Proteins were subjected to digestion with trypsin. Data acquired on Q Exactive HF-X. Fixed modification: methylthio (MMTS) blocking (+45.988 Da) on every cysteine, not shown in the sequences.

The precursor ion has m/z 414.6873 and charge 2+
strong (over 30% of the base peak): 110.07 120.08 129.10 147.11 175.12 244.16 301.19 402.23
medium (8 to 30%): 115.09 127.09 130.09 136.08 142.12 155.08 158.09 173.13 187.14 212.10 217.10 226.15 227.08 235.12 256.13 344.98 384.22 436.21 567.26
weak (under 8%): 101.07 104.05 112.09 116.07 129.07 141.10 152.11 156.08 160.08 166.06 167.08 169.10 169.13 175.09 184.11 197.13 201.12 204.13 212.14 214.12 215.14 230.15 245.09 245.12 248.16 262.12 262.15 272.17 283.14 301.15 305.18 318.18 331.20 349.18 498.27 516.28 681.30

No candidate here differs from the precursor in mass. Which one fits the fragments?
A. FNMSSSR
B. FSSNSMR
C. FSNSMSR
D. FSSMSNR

(A)
The b and y ions that match come to 7 for A, 2 for B, 3 for C and 2 for D.

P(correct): 0.99
Peak assignments:
imm(F) 120.08
y1 175.12
y1-NH3 158.09
y4 436.21
y5 567.26
imm(M) 104.05
imm(R-NH3) 112.09
y3 349.18
y2-NH3 245.12
b2 262.12
b2-NH3 245.09
y6 681.30
y2 262.15